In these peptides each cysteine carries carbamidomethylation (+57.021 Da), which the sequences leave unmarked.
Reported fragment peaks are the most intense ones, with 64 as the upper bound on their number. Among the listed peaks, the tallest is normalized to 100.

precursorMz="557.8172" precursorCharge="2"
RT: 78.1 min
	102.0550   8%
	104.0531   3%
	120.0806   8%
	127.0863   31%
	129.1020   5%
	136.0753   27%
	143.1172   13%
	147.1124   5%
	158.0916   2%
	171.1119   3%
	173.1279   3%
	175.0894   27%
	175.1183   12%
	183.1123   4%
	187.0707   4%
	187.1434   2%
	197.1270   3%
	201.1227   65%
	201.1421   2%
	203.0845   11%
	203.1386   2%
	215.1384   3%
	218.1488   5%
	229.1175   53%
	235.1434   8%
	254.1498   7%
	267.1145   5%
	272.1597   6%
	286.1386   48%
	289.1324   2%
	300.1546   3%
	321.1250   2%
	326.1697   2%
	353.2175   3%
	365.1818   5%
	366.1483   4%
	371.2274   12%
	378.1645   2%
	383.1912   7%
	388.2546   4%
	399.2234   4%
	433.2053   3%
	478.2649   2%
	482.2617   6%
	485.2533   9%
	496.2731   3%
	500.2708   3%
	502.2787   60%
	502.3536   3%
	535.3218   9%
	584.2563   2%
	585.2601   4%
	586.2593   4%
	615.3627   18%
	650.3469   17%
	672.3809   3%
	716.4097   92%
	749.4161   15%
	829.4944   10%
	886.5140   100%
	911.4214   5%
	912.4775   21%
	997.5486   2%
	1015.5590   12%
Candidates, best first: {"VEGITIPVMR": "confident"}
PTMs: none
Formula: C49H87N13O14S
Calculated mass: 1113.6216 Da
Backbone bonds with an ion: 7 of 9
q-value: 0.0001
Peak labels: 102.0550 immonium E, 104.0531 immonium M, 143.1172 internal GI-CO, 158.0916 y1-NH3, 171.1119 internal GI, 175.1183 y1, 187.0707 internal EG, 187.1434 internal IT-CO, 197.1270 internal PV, 201.1227 a2, 215.1384 internal IT, 229.1175 b2, 254.1498 internal GIT-H2O, 272.1597 internal GIT, 286.1386 b3, 289.1324 y2-NH3, 300.1546 internal EGI, 371.2274 a4, 399.2234 b4, 482.2617 b5-H2O, 485.2533 y4-NH3, 500.2708 b5, 502.2787 y4, 615.3627 y5, 716.4097 y6, 829.4944 y7, 886.5140 y8, 997.5486 y9-H2O, 1015.5590 y9
Likely co-fragmented peptide: AMYVDFGLAK, charge 2, m/z 557.78; its peaks: 147.1124 y1, 203.0845 b2, 218.1488 y2, 366.1483 b3, 388.2546 y4, 535.3218 y5, 650.3469 y6, 749.4161 y7, 912.4775 y8

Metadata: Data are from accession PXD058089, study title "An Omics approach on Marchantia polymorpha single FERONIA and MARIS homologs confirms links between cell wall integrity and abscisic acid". The sample material stems from Marchantia polymorpha. The sample: run type: fraction series; material: thallus with rhizoids; pooled conditions: Tak-1, Tak-2, Mpfer-1, Mpmri-1; extract: strong cation exchange fractionation; fraction: SCX fraction 7. The peptides result from digestion with trypsin. The fragmentation method was HCD, and the measurements were made on Q Exactive Plus.